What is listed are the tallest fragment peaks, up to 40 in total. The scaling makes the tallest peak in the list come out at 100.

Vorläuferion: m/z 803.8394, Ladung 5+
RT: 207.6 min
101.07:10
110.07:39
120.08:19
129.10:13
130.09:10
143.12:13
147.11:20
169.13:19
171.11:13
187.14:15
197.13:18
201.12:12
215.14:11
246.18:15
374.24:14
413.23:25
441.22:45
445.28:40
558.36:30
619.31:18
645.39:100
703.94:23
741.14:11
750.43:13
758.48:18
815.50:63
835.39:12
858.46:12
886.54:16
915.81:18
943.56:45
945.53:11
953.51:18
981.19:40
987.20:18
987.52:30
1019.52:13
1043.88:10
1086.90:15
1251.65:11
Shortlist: {"GVFHPVIISPDRIEELSVVNHAYN[Deamidated]GLTLGAGLSLAQVK": "75%", "GVFHPVIISPDRIEELSVVN[Deamidated]HAYNGLTLGAGLSLAQVK": "15%"}
Source protein: Aldehyde oxidase (AOX1, Q06278)
Position in protein: 279-316
Marked peaks (top candidate): Q immonium (101.07), H immonium (110.07), F immonium (120.08), a2 (129.10), y1-NH3 (130.09), GL-CO internal (143.12), y1 (147.11), PV-CO internal (169.13), GL internal (171.11), LT-CO internal (187.14), PV internal (197.13), IS internal (201.12), LT internal (215.14), y2 (246.18), y3 (374.24), a4 (413.23), b4 (441.22), y4 (445.28), y5 (558.36), y6 (645.39), b7 (750.43), y7 (758.48), y8 (815.50), b23+++ (858.46), y9 (886.54), b25+++ (915.81), y10 (943.56), b29+++ (1043.88)

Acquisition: The sample is from Homo sapiens. The digesting enzyme was trypsin. Fragmentation by HCD.